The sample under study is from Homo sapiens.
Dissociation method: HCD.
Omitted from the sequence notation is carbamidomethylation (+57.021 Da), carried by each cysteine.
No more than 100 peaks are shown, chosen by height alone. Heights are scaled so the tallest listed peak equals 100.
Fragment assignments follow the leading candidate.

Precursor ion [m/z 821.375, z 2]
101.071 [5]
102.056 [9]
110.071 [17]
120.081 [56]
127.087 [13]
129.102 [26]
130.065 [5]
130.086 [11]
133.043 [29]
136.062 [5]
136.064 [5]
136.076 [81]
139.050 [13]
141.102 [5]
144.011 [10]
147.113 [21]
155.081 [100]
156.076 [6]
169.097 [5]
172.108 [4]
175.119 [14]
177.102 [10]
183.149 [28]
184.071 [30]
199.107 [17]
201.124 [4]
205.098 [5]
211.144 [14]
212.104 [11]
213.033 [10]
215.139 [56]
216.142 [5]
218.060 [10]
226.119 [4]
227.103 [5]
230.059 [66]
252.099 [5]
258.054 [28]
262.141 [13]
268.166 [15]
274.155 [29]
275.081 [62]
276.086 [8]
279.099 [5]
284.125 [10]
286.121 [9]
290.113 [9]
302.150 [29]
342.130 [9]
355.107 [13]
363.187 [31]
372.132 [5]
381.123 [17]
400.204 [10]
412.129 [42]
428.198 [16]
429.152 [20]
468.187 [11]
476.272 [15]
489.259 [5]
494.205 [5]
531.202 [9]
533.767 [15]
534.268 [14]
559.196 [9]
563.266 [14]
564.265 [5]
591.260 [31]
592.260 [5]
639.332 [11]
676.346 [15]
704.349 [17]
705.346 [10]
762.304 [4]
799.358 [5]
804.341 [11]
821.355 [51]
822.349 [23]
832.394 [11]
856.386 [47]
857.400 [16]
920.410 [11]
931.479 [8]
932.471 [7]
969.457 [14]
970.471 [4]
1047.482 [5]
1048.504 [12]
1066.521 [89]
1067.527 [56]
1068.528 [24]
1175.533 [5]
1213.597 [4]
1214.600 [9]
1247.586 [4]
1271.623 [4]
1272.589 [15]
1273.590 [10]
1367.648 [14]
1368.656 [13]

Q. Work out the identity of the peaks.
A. y_1+ +K = 147.113, y_2+ +D = 262.141, y_3+ +T = 363.187, y_4+ +I = 476.272, y_5+ +Y = 639.332, y_6+ +C = 799.358, y_7+ +G = 856.386, y_8+ +I = 969.457, y_9+ +P = 1066.521, y_9++ = 533.767, y_10+ +F = 1213.597, y_12+ +PG = 1367.648, b_2+ +CN = 275.081, b_3+ +P = 372.132, b_4+ +G = 429.152, y_1-H2O+ = 129.102, y_1-NH3+ = 130.086, y_9-H2O+ = 1048.504, b_2-NH3+ = 258.054, b_3-NH3+ = 355.107, b_4-NH3+ = 412.129, b_5-NH3+ = 559.196, a_1+ = 133.043, internal PG-CO = 127.087, internal PG = 155.081, internal GF-CO = 177.102, internal PI-CO = 183.149, internal GF = 205.098, internal PI = 211.144, internal NP = 212.104, internal IT = 215.139, internal GC = 218.060, internal PIG = 268.166, internal PGF = 302.150, internal GCY = 381.123, internal PIGC = 428.198, internal IGCY = 494.205, internal PIGCY = 591.260, F immonium = 120.081, Y immonium = 136.076, internal IT isotope = 216.142, b_2+ isotope = 276.086, y_9++ isotope = 534.268, internal PIGCY isotope = 592.260, y_9+ isotope = 1067.527, y_9+ 2nd isotope = 1068.528, y_12+ isotope = 1368.656

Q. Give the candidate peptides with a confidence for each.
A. CNPGFPIGCYITDK
Certainty: near certain, 99%

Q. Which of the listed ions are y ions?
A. y1, y2, y3, y4, y5, y6, y7, y8, y9, y10 and y12.

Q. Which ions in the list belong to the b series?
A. b2, b3 and b4.

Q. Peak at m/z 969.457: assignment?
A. That peak, m/z 969.457, is y_8+: the last 8 residues (IGCYITDK), charge 1+.